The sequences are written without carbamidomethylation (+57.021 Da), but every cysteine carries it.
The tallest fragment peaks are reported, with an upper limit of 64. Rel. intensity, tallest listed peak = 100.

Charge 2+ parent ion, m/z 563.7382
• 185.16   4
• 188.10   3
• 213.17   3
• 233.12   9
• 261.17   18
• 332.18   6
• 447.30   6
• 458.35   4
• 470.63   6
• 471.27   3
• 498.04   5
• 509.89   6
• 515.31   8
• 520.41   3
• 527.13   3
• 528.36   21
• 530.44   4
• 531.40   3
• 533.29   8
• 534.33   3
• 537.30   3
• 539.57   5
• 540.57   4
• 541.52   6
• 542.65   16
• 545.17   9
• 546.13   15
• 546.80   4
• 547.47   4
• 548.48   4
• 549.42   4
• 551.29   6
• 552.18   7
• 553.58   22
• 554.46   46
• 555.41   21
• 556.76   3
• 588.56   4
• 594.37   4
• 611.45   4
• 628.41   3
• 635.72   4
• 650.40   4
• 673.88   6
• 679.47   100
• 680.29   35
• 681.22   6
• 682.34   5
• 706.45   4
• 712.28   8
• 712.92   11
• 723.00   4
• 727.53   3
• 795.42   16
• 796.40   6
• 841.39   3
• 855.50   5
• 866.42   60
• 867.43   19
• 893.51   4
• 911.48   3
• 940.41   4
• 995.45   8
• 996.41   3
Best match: MEADFEQEK (confident, 99%)
Modified residues: none | Monoisotopic mass: 1125.4648 Da | Mass error: -2.7 ppm | Matched intensity: 34% | Cleavages seen: 5 of 8 | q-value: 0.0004 | Observed mass: 1125.462 Da | Residues the ladder does not order: E6-K9
Peak identities:
mz,ion
233.12,a2+
261.17,b2+
332.18,b3+
447.30,b4+
515.31,y4-H2O+
533.29,y4+
534.33,y4+ 13C
554.46,precursor-H2O++
594.37,b5+
795.42,y6+
796.40,y6+ 13C
866.42,y7+
867.43,y7+ 13C
995.45,y8+
996.41,y8+ 13C

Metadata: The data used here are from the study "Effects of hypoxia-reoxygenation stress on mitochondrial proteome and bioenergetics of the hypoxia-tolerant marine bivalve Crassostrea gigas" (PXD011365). Organism of origin: Magallana gigas. Recorded for this sample: material: gill mitochondria; extract: phosphoprotein-enriched mitochondrial proteins. The enzyme used for digestion was trypsin. Fragment masses are of low resolution, good to about 0.5 m/z.